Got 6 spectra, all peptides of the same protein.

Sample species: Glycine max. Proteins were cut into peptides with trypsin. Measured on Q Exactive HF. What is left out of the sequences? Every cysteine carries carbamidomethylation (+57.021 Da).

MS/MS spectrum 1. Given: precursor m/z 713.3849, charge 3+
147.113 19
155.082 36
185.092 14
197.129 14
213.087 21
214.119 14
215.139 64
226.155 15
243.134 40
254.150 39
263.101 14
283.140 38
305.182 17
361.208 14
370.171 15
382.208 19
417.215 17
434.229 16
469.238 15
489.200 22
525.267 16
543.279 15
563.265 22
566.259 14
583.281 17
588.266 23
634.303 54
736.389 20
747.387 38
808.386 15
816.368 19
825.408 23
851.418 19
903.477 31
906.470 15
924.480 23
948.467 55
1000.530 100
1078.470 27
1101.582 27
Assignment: ELVNSPANVLTPGVLAEEASK, firm, 99%
Peak annotations: 147.113 -> y1; 305.182 -> y3; 434.229 -> y4; 563.265 -> y5; 634.303 -> y6; 747.387 -> y7; 903.477 -> y9; 1000.530 -> y10; 1101.582 -> y11; 243.134 -> b2; 543.279 -> b5; 825.408 -> b8; 924.480 -> b9; 525.267 -> b5-H2O; 808.386 -> b8-NH3; 906.470 -> b9-H2O; 215.139 -> a2; 155.082 -> int PG; 185.092 -> int SP; 214.119 -> int VN; 254.150 -> int PGV; 283.140 -> int PAN; 370.171 -> int NSPA; 382.208 -> int PANV

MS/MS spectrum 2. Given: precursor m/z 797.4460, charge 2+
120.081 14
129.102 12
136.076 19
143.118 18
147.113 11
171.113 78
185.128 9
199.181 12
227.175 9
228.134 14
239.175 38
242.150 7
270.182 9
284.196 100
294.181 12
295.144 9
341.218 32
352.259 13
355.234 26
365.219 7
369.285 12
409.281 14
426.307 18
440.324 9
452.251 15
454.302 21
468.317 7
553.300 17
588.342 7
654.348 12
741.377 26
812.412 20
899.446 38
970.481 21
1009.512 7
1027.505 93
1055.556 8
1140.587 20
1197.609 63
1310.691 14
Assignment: VALLGLGASASTTSAFK, firm, 99%
Peak annotations: 147.113 -> y1; 294.181 -> y2; 365.219 -> y3; 452.251 -> y4; 553.300 -> y5; 654.348 -> y6; 741.377 -> y7; 812.412 -> y8; 899.446 -> y9; 970.481 -> y10; 1027.505 -> y11; 1140.587 -> y12; 1197.609 -> y13; 1310.691 -> y14; 171.113 -> b2; 284.196 -> b3; 454.302 -> b5; 129.102 -> y1-H2O; 143.118 -> a2; 426.307 -> a5; 185.128 -> int AL; 199.181 -> int LL-CO; 227.175 -> int LL; 228.134 -> int GLG; 242.150 -> int LGA; 341.218 -> int LGLG; 355.234 -> int ALLG; 120.081 -> immonium F

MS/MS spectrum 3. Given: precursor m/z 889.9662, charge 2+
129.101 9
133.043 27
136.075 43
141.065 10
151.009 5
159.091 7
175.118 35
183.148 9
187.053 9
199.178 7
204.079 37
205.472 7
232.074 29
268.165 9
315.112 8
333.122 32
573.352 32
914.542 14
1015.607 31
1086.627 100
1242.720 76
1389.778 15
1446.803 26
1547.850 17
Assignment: CATGFGVATLVEWVLR, firm, 99%
Peak annotations: 175.118 -> y1; 573.352 -> y4; 914.542 -> y7; 1086.627 -> y9; 1242.720 -> y11; 1389.778 -> y12; 1446.803 -> y13; 1547.850 -> y14; 232.074 -> b2; 333.122 -> b3; 315.112 -> b3-H2O; 133.043 -> a1; 204.079 -> a2; 159.091 -> immonium W

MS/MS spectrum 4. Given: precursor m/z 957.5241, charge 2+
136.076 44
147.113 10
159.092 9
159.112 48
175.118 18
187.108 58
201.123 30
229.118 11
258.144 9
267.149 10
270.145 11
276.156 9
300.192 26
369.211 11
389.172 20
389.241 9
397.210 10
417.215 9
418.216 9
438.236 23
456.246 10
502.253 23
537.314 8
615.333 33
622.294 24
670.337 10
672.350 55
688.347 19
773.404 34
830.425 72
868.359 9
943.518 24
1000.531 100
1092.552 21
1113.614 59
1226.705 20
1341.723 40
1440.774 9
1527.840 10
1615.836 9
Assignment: SVLSSVDIIGLGTGPELEK, firm, 99%
Peak annotations: 147.113 -> y1; 276.156 -> y2; 389.241 -> y3; 615.333 -> y5; 672.350 -> y6; 773.404 -> y7; 830.425 -> y8; 943.518 -> y9; 1000.531 -> y10; 1113.614 -> y11; 1226.705 -> y12; 1341.723 -> y13; 1440.774 -> y14; 1527.840 -> y15; 187.108 -> b2; 300.192 -> b3; 688.347 -> b7; 258.144 -> y2-H2O; 369.211 -> b4-H2O; 456.246 -> b5-H2O; 670.337 -> b7-H2O; 159.112 -> a2; 201.123 -> int LS; 229.118 -> int DI; 397.210 -> int GPEL

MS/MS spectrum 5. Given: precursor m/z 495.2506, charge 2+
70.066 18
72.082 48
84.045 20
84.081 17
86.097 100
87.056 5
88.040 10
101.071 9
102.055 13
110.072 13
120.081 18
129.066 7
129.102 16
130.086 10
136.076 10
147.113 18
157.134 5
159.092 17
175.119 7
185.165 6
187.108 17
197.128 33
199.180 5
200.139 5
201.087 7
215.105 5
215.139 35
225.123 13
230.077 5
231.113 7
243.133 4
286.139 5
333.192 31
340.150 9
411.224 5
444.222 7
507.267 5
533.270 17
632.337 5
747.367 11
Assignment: ELDVAEWK, firm, 99%
Peak annotations: 147.113 -> y1; 333.192 -> y2; 533.270 -> y4; 632.337 -> y5; 747.367 -> y6; 243.133 -> b2; 129.102 -> y1-H2O; 130.086 -> y1-NH3; 444.222 -> y3-H2O; 225.123 -> b2-H2O; 340.150 -> b3-H2O; 102.055 -> a1; 215.139 -> a2; 201.087 -> int AE; 286.139 -> int DVA; 72.082 -> immonium V; 84.045 -> immonium E-H2O; 84.081 -> immonium K-NH3; 86.097 -> immonium L/I; 88.040 -> immonium D; 159.092 -> immonium W

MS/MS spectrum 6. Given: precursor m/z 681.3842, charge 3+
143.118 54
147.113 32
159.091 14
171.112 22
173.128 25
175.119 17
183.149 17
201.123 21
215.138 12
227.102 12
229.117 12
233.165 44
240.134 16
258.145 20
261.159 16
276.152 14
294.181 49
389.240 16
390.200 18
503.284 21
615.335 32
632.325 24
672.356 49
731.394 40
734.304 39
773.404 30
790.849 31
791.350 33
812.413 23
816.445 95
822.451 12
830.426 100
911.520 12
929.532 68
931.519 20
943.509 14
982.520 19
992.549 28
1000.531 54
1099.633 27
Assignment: KSVLSSVDIIGLGTGPELEK, firm, 99%
Peak annotations: 147.113 -> y1; 276.152 -> y2; 389.240 -> y3; 615.335 -> y5; 672.356 -> y6; 773.404 -> y7; 830.426 -> y8; 943.509 -> y9; 1000.531 -> y10; 816.445 -> b8; 929.532 -> b9; 1099.633 -> b11; 258.145 -> y2-H2O; 812.413 -> y8-H2O; 982.520 -> y10-H2O; 911.520 -> b9-H2O; 143.118 -> int IG-CO; 171.112 -> int IG; 173.128 -> int LS-CO; 201.123 -> int LS; 227.102 -> int PE; 229.117 -> int DI

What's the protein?
Cytosol aminopeptidase domain-containing protein (LOC100808230, I1N7G4).

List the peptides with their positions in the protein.
ELDVAEWK (84-91), VALLGLGASASTTSAFK (158-174), KSVLSSVDIIGLGTGPELEK (234-253), SVLSSVDIIGLGTGPELEK (235-253), ELVNSPANVLTPGVLAEEASK (270-290), CATGFGVATLVEWVLR (564-579).

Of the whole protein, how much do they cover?
Out of 582 residues, 82; that is 14%.